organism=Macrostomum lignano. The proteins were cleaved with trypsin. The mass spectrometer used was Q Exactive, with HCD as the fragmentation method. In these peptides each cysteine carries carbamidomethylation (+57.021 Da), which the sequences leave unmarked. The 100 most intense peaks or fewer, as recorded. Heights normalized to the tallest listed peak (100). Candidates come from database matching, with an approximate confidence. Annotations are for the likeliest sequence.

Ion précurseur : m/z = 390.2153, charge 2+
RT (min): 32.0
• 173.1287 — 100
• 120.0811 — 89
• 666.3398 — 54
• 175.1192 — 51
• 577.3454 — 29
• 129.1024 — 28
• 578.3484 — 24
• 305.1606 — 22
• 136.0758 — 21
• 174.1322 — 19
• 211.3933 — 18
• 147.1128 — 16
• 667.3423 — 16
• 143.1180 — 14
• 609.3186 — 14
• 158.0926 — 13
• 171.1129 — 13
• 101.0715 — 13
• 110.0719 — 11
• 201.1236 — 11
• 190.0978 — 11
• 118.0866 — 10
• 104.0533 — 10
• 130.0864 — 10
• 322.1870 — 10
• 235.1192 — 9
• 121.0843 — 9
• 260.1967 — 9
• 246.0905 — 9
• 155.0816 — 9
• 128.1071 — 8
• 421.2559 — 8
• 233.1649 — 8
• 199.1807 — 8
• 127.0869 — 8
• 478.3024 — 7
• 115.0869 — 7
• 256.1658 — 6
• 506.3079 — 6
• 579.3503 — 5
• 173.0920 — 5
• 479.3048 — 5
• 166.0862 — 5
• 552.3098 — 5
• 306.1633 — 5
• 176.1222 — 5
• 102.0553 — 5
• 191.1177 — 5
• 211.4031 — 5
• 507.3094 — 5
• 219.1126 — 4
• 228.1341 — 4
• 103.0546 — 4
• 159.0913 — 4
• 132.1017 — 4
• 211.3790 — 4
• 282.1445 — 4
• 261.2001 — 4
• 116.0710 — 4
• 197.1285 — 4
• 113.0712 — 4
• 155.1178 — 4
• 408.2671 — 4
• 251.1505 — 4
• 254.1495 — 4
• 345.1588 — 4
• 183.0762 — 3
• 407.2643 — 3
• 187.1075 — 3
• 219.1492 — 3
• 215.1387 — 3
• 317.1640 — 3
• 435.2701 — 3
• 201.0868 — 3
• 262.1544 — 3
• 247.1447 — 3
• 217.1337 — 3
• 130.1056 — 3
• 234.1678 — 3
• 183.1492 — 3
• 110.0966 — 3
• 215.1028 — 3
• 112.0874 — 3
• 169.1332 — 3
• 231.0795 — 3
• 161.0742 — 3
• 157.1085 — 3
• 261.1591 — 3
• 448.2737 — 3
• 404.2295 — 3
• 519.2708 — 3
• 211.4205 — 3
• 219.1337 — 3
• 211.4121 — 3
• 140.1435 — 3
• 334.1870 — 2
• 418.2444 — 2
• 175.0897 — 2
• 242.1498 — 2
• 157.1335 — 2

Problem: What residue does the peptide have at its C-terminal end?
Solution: It is arginine (R).

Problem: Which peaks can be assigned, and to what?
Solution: 175.1192 y_1+; 322.1870 y_2+; 421.2559 y_3+; 609.3186 y_5+; 305.1606 y_5++; 666.3398 y_6+; 171.1129 b_2+; 228.1341 b_3+; 157.1085 y_1-H2O+; 158.0926 y_1-NH3+; 404.2295 y_3-NH3+; 143.1180 a_2+; 246.0905 GGM internal; 345.1588 GGMV internal; 104.0533 immonium M; 112.0874 immonium R-NH3; 120.0811 immonium F; 121.0843 immonium F iso1; 176.1222 y_1+ iso1; 667.3423 y_6+ iso1

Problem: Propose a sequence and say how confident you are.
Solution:
  IGGMVFR (0.98)

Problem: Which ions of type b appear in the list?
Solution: b2 and b3.

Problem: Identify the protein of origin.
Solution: Uncharacterized protein (BOX15_Mlig007856g2, A0A267DYR8), residues 218 to 224 (not unique: other genes encoding it, 1).

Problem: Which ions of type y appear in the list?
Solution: y1, y2, y3, y5 and y6.

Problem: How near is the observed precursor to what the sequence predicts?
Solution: The error is +0.1 ppm relative to the theoretical m/z of 390.2153.